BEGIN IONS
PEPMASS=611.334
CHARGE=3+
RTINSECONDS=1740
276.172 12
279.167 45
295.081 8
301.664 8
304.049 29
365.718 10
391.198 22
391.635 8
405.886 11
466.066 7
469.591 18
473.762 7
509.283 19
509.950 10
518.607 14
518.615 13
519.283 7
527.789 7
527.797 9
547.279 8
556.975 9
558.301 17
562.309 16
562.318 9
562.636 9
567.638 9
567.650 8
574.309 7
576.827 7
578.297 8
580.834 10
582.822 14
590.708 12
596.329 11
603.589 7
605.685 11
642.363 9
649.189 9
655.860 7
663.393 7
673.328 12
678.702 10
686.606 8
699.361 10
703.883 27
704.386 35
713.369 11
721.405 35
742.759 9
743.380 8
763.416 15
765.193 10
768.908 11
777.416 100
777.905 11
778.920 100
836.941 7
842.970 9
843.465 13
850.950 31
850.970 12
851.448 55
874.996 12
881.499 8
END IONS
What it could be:
* FKDPNAPKRPPSAFFL | confident, 99%
PTMs: none | Calculated mass: 1830.9781 Da | Explained intensity: 53% | Bond coverage: 8 of 15 | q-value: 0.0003 | Observed mass: 1830.980 Da
Assignments: 778.920 [y14++], 777.416 [b14++], 851.448 [b15++ isotope], 279.167 [y2], 721.405 [y13++], 704.386 [b13++ isotope], 850.950 [b15++], 703.883 [b13++], 391.198 [b3], 562.309 [y15+++], 843.465 [y15++ isotope], 276.172 [b2], 673.328 [b6], 768.908 [b14-NH3++], 527.797 [b9++], 842.970 [y15++], 519.283 [b9-NH3++], 663.393 [int. PKRPPS]

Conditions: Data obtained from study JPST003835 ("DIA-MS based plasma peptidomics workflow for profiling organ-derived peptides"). Organism: Mus musculus. The sample: material: muscle; extract: endogenous peptide extract. Measurement was carried out with no protease digestion. What were the spectra measured on? timsTOF HT.